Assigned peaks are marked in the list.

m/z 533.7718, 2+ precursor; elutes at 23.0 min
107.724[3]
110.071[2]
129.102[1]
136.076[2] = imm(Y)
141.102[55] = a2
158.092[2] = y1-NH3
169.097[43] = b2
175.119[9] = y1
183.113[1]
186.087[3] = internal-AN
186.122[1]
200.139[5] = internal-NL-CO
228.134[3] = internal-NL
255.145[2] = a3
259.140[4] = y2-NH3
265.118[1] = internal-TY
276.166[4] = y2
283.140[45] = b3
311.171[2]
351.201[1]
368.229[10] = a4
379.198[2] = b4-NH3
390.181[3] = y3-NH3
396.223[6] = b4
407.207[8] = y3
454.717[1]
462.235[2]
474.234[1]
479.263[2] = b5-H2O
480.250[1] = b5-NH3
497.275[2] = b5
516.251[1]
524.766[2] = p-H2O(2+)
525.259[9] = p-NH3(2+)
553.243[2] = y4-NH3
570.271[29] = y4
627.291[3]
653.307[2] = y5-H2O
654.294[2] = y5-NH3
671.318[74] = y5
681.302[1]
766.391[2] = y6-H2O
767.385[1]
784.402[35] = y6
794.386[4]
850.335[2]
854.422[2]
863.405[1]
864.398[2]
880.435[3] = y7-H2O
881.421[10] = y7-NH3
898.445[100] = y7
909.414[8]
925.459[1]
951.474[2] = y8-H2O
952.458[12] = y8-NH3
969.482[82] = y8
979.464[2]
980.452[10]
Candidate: PANLTYMTR
Estimated probability: 99%
Molecular formula: C46H75N13O14S
Explained intensity: 91%
Backbone bonds with an ion: 8 of 8
Protein: Uncharacterized protein (Amuc_0174, B2ULX4)
Protein's organism: Akkermansia muciniphila
Order not shown by the fragments: none

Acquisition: The sample under study is from Akkermansia muciniphila ATCC BAA-835. The sample: strain: MucT (ATCC BAA-835); material: cells; medium: basal medium; treatment: vehicle control; time: 12 h. Digestion enzyme: trypsin. Instrument and fragmentation method: Orbitrap Exploris 480, HCD.